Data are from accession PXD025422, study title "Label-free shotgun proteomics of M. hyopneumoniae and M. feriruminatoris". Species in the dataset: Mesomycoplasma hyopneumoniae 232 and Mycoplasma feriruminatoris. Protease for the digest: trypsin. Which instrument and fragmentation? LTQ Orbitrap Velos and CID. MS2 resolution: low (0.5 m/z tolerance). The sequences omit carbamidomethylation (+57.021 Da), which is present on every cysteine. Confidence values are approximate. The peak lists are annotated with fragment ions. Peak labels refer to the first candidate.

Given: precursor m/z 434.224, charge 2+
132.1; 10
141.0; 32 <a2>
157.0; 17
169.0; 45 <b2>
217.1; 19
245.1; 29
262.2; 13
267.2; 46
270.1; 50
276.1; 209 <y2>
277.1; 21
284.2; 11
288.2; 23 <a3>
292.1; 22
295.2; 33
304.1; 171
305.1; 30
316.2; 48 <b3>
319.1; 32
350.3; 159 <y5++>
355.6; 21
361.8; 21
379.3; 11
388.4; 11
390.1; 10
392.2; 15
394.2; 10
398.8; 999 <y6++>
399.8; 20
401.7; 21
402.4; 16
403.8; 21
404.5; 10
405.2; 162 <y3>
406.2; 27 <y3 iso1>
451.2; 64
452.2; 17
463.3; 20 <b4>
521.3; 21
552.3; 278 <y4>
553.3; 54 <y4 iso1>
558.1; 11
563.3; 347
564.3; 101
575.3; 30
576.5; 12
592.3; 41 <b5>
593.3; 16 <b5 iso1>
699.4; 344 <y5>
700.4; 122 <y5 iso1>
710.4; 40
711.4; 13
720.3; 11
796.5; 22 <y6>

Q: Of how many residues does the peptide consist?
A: The peptide has 7 residues.

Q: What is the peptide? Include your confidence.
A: APFFETR (highly likely)

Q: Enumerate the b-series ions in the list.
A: b2, b3, b4 and b5.

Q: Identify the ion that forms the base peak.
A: m/z: 398.8 | Ion: y6++ | Description: the last 6 residues (PFFETR), charge 2+

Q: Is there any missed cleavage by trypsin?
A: Missed sites: 0.